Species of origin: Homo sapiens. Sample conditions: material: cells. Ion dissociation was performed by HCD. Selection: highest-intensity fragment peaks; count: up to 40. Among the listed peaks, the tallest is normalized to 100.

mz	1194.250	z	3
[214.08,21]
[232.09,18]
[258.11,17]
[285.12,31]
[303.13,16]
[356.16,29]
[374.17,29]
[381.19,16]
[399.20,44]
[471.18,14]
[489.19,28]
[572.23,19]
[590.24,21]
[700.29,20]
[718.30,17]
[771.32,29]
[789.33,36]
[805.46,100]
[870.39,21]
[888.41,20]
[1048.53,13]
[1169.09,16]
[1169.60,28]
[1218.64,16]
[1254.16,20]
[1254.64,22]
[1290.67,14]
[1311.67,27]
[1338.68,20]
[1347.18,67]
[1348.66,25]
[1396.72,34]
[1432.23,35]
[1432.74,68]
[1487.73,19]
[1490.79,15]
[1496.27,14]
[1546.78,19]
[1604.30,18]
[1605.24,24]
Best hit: SGSAADTQAVADAVTYQLGFHSIELNEPPLVHTAA
How sure: near certain
Could also be: none in contention
Matched intensity: 93%
Bonds covered: 17 of 34
Neutral mass: 3579.728 Da
Peak assignments: 805.46: y8 | 1432.74: y27²⁺ M+1 | 1347.18: y25²⁺ | 399.20: y4 | 789.33: b9 | 1432.23: y27²⁺ | 1396.72: y26²⁺ | 285.12: b4-H2O | 374.17: b5 | 356.16: b5-H2O | 771.32: b9-H2O | 1169.60: y21²⁺ M+1 | 489.19: b6 | 1311.67: y24²⁺ | 590.24: b7 | 214.08: b3-H2O | 870.39: b10-H2O | 700.29: b8-H2O | 888.41: b10 | 1254.16: y23²⁺ | 1338.68: y25-NH3²⁺ | 1487.73: y28-NH3²⁺ | 572.23: b7-H2O | 1546.78: y29²⁺ | 232.09: b3 | 1604.30: y30²⁺ | 258.11: internal-AAD | 718.30: b8 | 303.13: b4 | 1169.09: y21²⁺ | 381.19: y4-H2O | 1218.64: y22²⁺ | 1490.79: y14 | 1290.67: y12 | 471.18: b6-H2O | 1496.27: y28²⁺ | 1048.53: y10